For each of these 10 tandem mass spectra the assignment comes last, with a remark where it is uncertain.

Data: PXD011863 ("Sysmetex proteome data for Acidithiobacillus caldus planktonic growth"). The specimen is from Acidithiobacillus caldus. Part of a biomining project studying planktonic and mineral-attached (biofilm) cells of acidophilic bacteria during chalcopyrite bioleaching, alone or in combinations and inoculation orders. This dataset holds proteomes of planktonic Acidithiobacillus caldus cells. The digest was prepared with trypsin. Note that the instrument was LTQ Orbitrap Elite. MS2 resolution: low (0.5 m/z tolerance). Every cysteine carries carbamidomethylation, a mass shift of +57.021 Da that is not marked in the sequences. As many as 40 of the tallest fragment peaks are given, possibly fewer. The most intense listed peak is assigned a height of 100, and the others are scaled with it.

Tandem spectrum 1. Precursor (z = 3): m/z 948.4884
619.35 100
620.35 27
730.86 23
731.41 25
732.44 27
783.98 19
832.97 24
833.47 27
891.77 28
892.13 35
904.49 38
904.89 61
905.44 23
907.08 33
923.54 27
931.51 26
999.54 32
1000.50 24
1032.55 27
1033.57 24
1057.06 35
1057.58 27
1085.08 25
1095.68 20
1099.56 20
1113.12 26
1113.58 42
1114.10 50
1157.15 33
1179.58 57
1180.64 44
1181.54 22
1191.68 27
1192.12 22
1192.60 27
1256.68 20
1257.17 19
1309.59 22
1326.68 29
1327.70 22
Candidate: MADRGQIAGVLVDGPLAFDNAISAQSAR
Posterior probability: 90%
Alternative assignments: nothing close
Bond coverage: 9 of 27
Order taken from the database: A2-V10, L11-D13, P15-A17, D19-A21, S23-A24, Q25-R28
Assigned peaks: 619.35 is y6; 620.35 is y6 M+1; 730.86 is y14^2+; 732.44 is y7; 832.97 is b17^2+; 904.89 is y27^3+; 999.54 is b10; 1000.50 is b10 M+1; 1032.55 is y10; 1095.68 is b11-NH3; 1113.12 is b22^2+; 1179.58 is y11; 1180.64 is y11 M+1; 1192.12 is b24^2+; 1309.59 is b13-NH3; 1326.68 is b13; 1327.70 is b13 M+1

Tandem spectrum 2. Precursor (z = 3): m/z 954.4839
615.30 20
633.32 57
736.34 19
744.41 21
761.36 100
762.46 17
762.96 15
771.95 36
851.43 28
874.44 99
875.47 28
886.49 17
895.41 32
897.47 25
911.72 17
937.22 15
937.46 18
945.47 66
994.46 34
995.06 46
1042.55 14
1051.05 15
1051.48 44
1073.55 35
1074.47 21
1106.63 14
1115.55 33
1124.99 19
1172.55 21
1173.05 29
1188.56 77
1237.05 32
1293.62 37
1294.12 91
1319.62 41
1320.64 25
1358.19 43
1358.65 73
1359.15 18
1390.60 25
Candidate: ARLVAAGVLSEADFAAMDQAIQDEIEK
Posterior probability: 99%
Alternative assignments: nothing close
Bond coverage: 13 of 26
Order taken from the database: A1-L9, S10-A15
Assigned peaks: 615.30 is y5-H2O; 633.32 is y5; 736.34 is b15^2+; 744.41 is y6-NH3; 761.36 is y6; 762.46 is y6 M+1; 762.96 is b16-H2O^2+; 771.95 is b16^2+; 851.43 is b9; 874.44 is y7; 875.47 is y7 M+1; 895.41 is b18^2+; 945.47 is y8; 994.46 is b20^2+; 1051.48 is b21^2+; 1073.55 is y9; 1074.47 is y9 M+1; 1115.55 is b22^2+; 1173.05 is b23^2+; 1188.56 is y10; 1237.05 is b24^2+; 1294.12 is b25^2+; 1319.62 is y11; 1320.64 is y11 M+1; 1358.65 is b26^2+; 1390.60 is y12

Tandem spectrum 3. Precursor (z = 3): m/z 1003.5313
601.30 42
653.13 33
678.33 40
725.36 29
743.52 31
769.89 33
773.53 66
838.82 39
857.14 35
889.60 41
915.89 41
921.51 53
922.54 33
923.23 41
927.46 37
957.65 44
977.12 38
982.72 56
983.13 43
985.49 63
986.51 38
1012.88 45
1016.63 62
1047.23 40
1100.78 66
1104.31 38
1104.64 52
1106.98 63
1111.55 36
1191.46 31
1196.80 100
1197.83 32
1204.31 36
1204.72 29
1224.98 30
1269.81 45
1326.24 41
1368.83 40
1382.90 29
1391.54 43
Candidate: VLAQDLVDEATGEVIVAANEALDAEILAR
Posterior probability: 60%
Alternative assignments: nothing close
Assigned peaks: 601.30 is y5; 927.46 is y18^2+; 1100.78 is y10; 1111.55 is b22^2+; 1204.72 is b24^2+

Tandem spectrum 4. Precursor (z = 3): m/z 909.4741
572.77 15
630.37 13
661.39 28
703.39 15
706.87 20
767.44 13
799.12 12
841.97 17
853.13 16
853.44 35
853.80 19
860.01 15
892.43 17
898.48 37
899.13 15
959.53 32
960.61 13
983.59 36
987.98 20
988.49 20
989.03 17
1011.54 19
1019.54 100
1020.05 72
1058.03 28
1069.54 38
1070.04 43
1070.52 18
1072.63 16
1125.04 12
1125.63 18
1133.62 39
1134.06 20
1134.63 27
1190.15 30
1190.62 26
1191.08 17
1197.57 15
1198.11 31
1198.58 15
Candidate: ATAETASEKPALGSPDGAIESLDAALLK
Posterior probability: 60%
Alternative assignments: nothing close
Assigned peaks: 630.37 is y6; 959.53 is y9; 960.61 is y9 M+1; 983.59 is y20^2+; 1072.63 is y10; 1125.63 is y11-H2O

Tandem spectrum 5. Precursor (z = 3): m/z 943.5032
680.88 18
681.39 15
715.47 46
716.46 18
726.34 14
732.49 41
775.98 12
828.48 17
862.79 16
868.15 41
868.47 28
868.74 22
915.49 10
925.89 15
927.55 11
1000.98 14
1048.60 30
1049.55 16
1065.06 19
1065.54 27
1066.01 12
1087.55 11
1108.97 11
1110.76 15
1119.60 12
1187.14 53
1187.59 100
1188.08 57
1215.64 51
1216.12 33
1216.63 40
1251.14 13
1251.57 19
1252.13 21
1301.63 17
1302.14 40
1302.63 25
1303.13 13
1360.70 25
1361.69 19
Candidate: LLTAGPFPAVDRDDPGSAGYLGSLIVAR
Posterior probability: 90%
Alternative assignments: nothing close
Bond coverage: 11 of 27
Order taken from the database: P6-F7, P8-A9, V10-D14, P15-S17, G19-Y20, G22-R28
Assigned peaks: 680.88 is y14^2+; 715.47 is y7; 716.46 is y7 M+1; 828.48 is y8; 868.15 is y26^3+; 868.47 is b9; 1000.98 is b20^2+; 1048.60 is y10; 1049.55 is y10 M+1; 1065.06 is y21^2+; 1119.60 is y11; 1187.59 is y23^2+; 1215.64 is y24^2+; 1251.57 is y25^2+; 1302.14 is y26^2+; 1360.70 is y14; 1361.69 is y14 M+1

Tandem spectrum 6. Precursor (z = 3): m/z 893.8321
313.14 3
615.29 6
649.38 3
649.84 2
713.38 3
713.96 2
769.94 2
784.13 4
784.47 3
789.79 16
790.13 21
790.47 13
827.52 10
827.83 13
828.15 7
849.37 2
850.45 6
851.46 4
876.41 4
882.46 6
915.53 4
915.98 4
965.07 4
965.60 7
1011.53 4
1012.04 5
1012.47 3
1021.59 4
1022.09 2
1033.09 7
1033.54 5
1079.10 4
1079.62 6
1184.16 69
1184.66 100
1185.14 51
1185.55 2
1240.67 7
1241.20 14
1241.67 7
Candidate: AQLPLDLVQYLQTPDREAVGALIR
Posterior probability: 90%
Alternative assignments: nothing close
Bond coverage: 9 of 23
Order taken from the database: A1-Q2, P4-L5, Q9-Y10, T13-R24
Assigned peaks: 313.14 is b3; 649.38 is y12^2+; 713.38 is y13^2+; 769.94 is y14^2+; 790.13 is y21^3+; 827.83 is y22^3+; 850.45 is b8; 915.53 is y16^2+; 965.07 is y17^2+; 1021.59 is y18^2+; 1079.10 is y19^2+; 1184.16 is y21^2+; 1240.67 is y22^2+

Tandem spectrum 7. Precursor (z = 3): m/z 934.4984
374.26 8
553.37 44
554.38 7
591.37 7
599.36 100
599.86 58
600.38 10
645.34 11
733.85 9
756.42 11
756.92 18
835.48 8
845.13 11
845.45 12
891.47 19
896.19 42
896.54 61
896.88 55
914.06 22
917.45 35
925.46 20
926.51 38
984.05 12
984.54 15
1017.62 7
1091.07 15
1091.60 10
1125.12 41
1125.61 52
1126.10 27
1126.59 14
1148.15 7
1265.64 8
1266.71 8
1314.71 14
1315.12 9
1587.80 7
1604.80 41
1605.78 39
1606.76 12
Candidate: DRVHITIPAASINTDYPLRDQHLR
Posterior probability: 60%
Alternative assignments: nothing close
Assigned peaks: 553.37 is y4; 554.38 is y4 M+1; 599.36 is y9^2+; 835.48 is b7; 896.54 is y23^3+; 926.51 is y16-H2O^2+; 984.05 is y17^2+; 1017.62 is y8-NH3; 1091.07 is y19^2+; 1125.12 is b20^2+; 1265.64 is y22^2+; 1587.80 is b15-NH3; 1604.80 is b15; 1605.78 is b15 M+1

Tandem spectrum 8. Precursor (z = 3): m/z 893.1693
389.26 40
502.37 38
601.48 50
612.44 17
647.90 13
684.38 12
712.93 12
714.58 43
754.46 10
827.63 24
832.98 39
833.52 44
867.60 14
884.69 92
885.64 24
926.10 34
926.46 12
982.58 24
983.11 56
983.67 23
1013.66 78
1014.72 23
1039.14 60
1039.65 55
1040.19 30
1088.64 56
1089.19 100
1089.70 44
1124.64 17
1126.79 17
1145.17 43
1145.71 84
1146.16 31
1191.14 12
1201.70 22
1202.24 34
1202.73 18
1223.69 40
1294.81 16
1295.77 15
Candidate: LALPETELEQVAEQLEGILVLIEK
Posterior probability: 99%
Alternative assignments: nothing close
Bond coverage: 14 of 23
Order taken from the database: L1-L3, P4-E7, L8-Q10, E13-Q14, E23-K24
Assigned peaks: 389.26 is y3; 502.37 is y4; 601.48 is y5; 612.44 is b11^2+; 647.90 is b12^2+; 714.58 is y6; 754.46 is b7; 827.63 is y7; 832.98 is b15^2+; 867.60 is b8 or y8-NH3; 884.69 is y8; 885.64 is y8 M+1; 926.10 is b17^2+; 982.58 is b18^2+; 1013.66 is y9; 1014.72 is y9 M+1; 1039.14 is b19^2+; 1088.64 is b20^2+; 1124.64 is b10; 1126.79 is y10; 1145.17 is b21^2+; 1191.14 is y21^2+; 1201.70 is b22^2+; 1223.69 is b11; 1294.81 is b12; 1295.77 is b12 M+1

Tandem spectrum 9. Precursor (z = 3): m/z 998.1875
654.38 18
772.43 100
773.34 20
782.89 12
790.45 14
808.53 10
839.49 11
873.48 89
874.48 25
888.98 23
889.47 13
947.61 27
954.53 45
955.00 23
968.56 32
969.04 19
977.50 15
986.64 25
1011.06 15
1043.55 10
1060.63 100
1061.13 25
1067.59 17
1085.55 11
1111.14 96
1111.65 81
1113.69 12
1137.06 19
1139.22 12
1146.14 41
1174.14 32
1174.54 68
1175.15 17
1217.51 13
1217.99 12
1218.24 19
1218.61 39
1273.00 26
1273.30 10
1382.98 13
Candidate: AGLEVRDVPEAVAAADLVMVLTPDEGQAR
Posterior probability: 90%
Alternative assignments: nothing close
Bond coverage: 9 of 28
Order taken from the database: A1-A13, A14-D16, P23-D24, E25-R29
Assigned peaks: 654.38 is b13^2+; 772.43 is y7; 773.34 is y7 M+1; 782.89 is b16^2+; 839.49 is b17^2+; 873.48 is y8; 874.48 is y8 M+1; 888.98 is b18^2+; 954.53 is b19^2+; 986.64 is y9; 1060.63 is b21^2+; 1067.59 is y10-H2O; 1085.55 is y10; 1111.14 is b22^2+; 1217.51 is b24^2+; 1218.61 is b12-H2O

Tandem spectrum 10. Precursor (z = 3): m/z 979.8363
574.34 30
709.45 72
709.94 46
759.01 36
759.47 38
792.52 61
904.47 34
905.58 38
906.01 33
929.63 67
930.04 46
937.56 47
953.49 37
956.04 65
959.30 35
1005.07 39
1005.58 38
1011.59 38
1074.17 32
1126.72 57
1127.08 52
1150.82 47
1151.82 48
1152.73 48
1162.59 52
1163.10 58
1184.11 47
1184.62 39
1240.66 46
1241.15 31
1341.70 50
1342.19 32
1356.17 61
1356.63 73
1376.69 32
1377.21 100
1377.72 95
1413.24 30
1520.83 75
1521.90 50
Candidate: ELQTLTLAVDDHLAPQSEAIFAAADAAR
Posterior probability: 60%
Alternative assignments: nothing close
Assigned peaks: 574.34 is y6; 709.45 is y14^2+; 792.52 is y8; 905.58 is y9; 1126.72 is y22^2+; 1520.83 is b14; 1521.90 is b14 M+1